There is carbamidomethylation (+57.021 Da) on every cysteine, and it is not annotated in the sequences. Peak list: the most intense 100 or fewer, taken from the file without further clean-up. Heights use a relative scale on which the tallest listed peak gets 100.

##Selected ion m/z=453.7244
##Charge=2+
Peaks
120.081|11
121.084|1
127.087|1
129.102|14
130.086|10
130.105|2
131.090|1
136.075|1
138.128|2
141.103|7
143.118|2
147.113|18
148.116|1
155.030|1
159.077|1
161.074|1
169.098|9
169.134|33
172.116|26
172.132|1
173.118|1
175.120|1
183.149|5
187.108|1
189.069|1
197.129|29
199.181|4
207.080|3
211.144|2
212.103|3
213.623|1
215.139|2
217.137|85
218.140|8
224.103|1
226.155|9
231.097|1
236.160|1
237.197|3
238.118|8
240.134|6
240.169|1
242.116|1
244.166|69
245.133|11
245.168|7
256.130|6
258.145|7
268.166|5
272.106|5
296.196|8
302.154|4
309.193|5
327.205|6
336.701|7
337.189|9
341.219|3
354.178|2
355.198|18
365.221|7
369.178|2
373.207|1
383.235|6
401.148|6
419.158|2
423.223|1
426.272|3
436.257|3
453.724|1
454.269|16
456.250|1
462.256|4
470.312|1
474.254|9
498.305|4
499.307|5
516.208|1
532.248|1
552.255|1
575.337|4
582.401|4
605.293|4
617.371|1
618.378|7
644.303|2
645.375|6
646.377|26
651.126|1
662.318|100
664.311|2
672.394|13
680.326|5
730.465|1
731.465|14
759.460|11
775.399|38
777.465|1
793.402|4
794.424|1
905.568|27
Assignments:
147.113	y1 +K
244.166	y2 +P
373.207	y3 +E
474.254	y4 +T
605.293	y5 +M
662.318	y6 +G
775.399	y7 +L
245.133	b2 +ML
302.154	b3 +G
129.102	y1-H2O
130.086	y1-NH3
226.155	y2-H2O
355.198	y3-H2O
456.250	y4-H2O
644.303	y6-H2O
217.137	a2
453.724	parent²⁺
161.074	int(GM-CO)
189.069	int(GM)
231.097	int(TE)
419.158	int(GMTE)
130.105	y1-H2O M+1
131.090	y1-NH3 M+1
148.116	y1 M+1
218.140	a2 M+1
245.168	y2 M+1
Assignment: MLGMTEPK, fair; alternatively MIGMTEPK, speculative
Neutral mass: 905.434 Da

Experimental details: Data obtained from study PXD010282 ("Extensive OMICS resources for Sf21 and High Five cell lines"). Organisms in this study: Spodoptera frugiperda and Trichoplusia ni. Sample details: strain: High Five; material: cells; extract: tryptic peptides, high pH reversed-phase prefractionated; method: MaxQuant Andromeda peak list, HCD FTMS. Enzyme used for proteolysis: trypsin. These are deconvoluted peaks, so an ion of higher charge, the precursor included, can appear at its 1+ m/z.